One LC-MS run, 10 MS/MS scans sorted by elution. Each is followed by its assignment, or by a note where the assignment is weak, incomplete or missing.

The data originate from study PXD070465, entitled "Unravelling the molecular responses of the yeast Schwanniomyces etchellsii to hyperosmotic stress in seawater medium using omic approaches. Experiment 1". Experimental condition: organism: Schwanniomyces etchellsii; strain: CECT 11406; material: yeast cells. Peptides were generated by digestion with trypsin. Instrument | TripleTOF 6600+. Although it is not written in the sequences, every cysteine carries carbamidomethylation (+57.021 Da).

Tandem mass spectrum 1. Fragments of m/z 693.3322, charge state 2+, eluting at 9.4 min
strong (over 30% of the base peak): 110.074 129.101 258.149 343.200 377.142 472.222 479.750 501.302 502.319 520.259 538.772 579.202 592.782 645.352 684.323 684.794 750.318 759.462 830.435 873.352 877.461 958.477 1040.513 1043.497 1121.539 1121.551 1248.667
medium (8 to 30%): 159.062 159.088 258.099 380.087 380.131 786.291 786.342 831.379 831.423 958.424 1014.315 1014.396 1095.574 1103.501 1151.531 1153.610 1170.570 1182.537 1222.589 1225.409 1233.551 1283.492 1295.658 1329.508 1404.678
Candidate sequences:
* YTYQDDVPKEK, 0.99
Elemental formula: C62H92N14O22
Bonds covered: 6 of 10
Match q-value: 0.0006
Peak labels:
129.101  y1-H2O
258.149  y2-H2O
479.750  y8++
501.302  y4
684.323  precursor-H2O++
786.291  b6
830.435  y7
958.477  y8
1121.551  y9
1222.589  y10

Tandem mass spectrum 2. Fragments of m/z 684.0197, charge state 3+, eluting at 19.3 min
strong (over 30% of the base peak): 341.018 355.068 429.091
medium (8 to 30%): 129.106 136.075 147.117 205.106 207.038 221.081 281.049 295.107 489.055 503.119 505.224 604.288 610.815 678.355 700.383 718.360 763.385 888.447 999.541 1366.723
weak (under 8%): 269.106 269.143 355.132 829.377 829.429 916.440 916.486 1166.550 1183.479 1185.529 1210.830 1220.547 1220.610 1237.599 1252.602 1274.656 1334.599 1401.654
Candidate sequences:
* LHHAQLLADYGLNVDSQR, 0.90
Elemental formula: C89H140N28O28
Bonds covered: 6 of 17
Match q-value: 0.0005
Peak labels:
136.075  imm Y
678.355  precursor-NH3+++
700.383  b6
718.360  y6
888.447  y8
999.541  b9
1166.550  y10
1220.547  y11-NH3
1237.599  y11

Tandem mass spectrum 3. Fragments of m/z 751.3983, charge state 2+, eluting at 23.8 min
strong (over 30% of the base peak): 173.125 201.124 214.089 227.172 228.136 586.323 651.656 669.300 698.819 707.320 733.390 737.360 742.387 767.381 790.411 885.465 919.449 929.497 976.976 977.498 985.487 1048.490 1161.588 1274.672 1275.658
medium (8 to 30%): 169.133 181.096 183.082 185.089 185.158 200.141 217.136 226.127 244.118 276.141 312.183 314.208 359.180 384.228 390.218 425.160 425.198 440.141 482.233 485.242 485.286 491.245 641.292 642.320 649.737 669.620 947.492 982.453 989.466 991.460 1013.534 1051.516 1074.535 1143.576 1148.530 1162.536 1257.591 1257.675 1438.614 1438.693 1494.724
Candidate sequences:
* QVLLEEGPEAFAAK, 0.90
Elemental formula: C68H108N16O22
Bonds covered: 6 of 13
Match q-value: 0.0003
Peak labels:
200.141  a2
201.124  y2-NH3
228.136  b2
733.390  y7
742.387  precursor-H2O++
790.411  y8
919.449  y9
977.498  b9-H2O
1048.490  y10
1143.576  y11-H2O
1161.588  y11
1274.672  y12

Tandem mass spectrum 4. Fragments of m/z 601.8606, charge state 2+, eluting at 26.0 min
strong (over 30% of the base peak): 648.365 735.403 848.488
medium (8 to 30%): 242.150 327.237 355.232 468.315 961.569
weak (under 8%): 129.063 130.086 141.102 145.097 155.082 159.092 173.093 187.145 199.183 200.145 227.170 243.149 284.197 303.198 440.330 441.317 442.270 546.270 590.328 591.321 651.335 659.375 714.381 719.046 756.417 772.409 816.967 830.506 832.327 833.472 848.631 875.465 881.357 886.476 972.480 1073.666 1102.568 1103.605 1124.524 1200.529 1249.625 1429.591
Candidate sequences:
* IQLLIQEAFK, 0.90
Elemental formula: C57H95N13O15
Bonds covered: 3 of 9
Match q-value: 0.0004
Peak labels:
130.086  y1-NH3
242.150  b2
327.237  a3
355.232  b3
468.315  b4
735.403  y6
848.488  y7
961.569  y8

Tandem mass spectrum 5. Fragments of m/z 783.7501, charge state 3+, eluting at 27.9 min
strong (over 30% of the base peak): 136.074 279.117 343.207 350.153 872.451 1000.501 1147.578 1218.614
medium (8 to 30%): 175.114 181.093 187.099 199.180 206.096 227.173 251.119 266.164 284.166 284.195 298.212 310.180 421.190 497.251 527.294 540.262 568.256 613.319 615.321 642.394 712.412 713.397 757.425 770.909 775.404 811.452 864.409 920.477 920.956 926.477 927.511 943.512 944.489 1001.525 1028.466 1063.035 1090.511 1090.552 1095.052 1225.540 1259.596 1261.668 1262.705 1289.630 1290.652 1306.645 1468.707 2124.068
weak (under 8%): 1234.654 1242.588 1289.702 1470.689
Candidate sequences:
* LLANVLEKSEYYDVVSEIHK, 0.90
Elemental formula: C107H169N25O34
Bonds covered: 7 of 19
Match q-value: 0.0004
Peak labels:
136.074  imm Y
199.180  a2
227.173  b2
284.166  y2
298.212  b3
613.319  y5
811.452  y7
926.477  y8
1468.707  y12

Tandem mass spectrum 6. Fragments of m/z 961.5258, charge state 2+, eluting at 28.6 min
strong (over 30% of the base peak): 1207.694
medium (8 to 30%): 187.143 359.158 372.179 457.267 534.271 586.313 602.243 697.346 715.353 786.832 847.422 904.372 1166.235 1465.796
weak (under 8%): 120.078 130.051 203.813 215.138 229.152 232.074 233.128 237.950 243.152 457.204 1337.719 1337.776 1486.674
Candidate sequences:
* TIELEEPPLAENIQVVK, 0.90
Elemental formula: C86H144N20O29
Bonds covered: 4 of 16
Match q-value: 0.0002
Peak labels:
187.143  a2
215.138  b2
229.152  y2-NH3
372.179  internal-ELE
457.267  b4
586.313  b5
697.346  b6-H2O
715.353  b6
1207.694  y11
1465.796  y13

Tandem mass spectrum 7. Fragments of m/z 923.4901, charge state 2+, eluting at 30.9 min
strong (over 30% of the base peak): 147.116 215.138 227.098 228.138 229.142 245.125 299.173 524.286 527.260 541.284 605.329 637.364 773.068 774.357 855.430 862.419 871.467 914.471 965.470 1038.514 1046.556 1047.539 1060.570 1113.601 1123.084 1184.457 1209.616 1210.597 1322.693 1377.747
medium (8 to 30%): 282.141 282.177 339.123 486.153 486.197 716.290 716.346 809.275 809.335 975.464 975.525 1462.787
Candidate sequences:
* (pyro)-QKGNLIYAIEQPDVFK, 0.90
Elemental formula: C86H132N20O25
Bonds covered: 7 of 15
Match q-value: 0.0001
Peak labels:
524.286  b5
605.329  y5
637.364  b6
862.419  y7
871.467  b8
914.471  precursor-H2O++
975.525  y8
1046.556  y9
1113.601  b10
1209.616  y10
1322.693  y11

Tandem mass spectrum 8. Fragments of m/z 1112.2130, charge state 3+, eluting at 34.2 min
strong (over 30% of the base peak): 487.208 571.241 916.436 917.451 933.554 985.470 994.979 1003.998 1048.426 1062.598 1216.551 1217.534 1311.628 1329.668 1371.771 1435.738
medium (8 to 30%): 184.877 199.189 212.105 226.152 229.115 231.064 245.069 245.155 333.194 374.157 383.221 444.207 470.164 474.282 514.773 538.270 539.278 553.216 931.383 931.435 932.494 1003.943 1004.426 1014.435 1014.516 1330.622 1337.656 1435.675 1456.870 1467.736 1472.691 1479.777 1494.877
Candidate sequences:
* SLDDDKELSVNLPQEDTPEFEIFSTQLPK, 0.60
Peak labels:
571.241  internal-PQEDT
916.436  b8
933.554  y8
985.470  b9-H2O
994.979  y17-NH3++
1062.598  y9
1329.668  b12

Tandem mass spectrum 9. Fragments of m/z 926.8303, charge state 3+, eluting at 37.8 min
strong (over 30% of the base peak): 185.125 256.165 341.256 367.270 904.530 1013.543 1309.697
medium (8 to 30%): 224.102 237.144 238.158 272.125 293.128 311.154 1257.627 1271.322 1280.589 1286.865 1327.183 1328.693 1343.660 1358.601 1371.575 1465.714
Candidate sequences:
* LAALIAEALNDPNYEYLTNLGMLKK, 0.60
Peak labels:
185.125  b2
238.158  b3-H2O
256.165  b3
272.125  internal-AEA
904.530  y8
1309.697  y11

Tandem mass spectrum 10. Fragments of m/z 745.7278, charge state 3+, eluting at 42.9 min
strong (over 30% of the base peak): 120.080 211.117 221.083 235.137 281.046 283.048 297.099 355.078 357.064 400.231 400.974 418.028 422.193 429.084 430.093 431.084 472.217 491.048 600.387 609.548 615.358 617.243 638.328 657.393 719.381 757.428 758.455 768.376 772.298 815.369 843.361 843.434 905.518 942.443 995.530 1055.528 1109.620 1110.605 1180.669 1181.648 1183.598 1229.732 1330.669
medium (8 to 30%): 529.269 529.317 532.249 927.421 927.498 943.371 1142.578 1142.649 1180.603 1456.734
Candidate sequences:
* REDAWNAVIAGFFTGGALALR, 0.70
* REDAWNAVIAGFFTGGALAIR, 0.25
The I/L forms fit the peaks equally well.
Peak labels (first sequence):
120.080  imm F
422.193  b7++
472.217  b4
600.387  y6
657.393  y7
758.455  y8
843.361  b7
905.518  y9
942.443  b8
1055.528  b9
1109.620  y11
1180.669  y12
1183.598  b11
1330.669  b12